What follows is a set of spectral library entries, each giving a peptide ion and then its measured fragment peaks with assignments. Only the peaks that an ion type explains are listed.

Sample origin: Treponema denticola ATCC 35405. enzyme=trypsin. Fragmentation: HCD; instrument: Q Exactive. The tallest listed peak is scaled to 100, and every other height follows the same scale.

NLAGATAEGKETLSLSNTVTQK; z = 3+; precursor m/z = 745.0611
129.066	5	int AG
129.102	42	y1-H2O
130.086	15	y1-NH3
147.113	15	y1
155.082	6	int AT-H2O
173.093	6	int AT
173.128	6	int LS-CO
183.113	23	int LS-H2O
186.124	9	int GK
200.140	100	a2
201.123	7	int LS
211.108	10	b2-NH3
212.102	5	int TQ-H2O
228.135	49	b2
230.114	13	int TQ
257.162	7	y2-H2O
258.145	13	y2-NH3
275.171	8	y2
282.145	7	b3-NH3
297.156	6	int EGK-H2O
299.172	16	b3
301.151	6	int AGAT
315.167	6	int EGK
376.220	32	y3
475.290	7	y4
576.338	7	y5
690.381	7	y6
768.353	6	b9-NH3
777.412	20	y7
890.495	9	y8
977.527	16	y9
1090.615	6	y10
1191.662	8	y11
1320.707	8	y12
1505.816	6	y14
Assignment confidence: 99%

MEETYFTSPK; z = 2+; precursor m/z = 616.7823
120.081	55	imm F
129.102	100	y1-H2O
130.086	28	y1-NH3
136.076	75	imm Y
147.113	47	y1
185.092	11	int SP
226.155	16	y2-H2O
233.096	52	a2
237.124	6	int TY-CO
244.166	68	y2
261.091	27	b2
265.118	7	int TY
331.198	25	y3
432.246	13	y4
579.315	16	y5
742.374	12	y6
972.466	10	y8
Assignment confidence: 99%

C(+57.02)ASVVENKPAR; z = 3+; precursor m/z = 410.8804
133.043	46	a1
141.102	11	int PA-CO
158.093	4	y1-NH3
159.113	75	int SV-CO
169.098	12	int PA
171.149	9	int VV-CO
172.108	7	y3 2+
175.119	50	y1
187.108	35	int SV
199.145	3	int VV
201.124	15	int VE-CO
204.080	70	a2
229.116	13	int VE
232.075	18	b2
243.145	9	int NK
246.156	9	y2
293.178	4	y5 2+
301.096	21	b3-H2O
319.107	10	b3
325.199	3	y3-H2O
326.182	17	y3-NH3
343.209	100	y3
348.694	12	y6-H2O 2+
357.699	3	y6 2+
398.720	3	y7-NH3 2+
400.165	15	b4-H2O
407.234	21	y7 2+
471.302	18	y4
500.281	3	y9 2+
568.323	4	y5-NH3
585.347	49	y5
696.376	4	y6-H2O
697.368	10	y6-NH3
714.390	53	y6
813.457	49	y7
Assignment confidence: 99%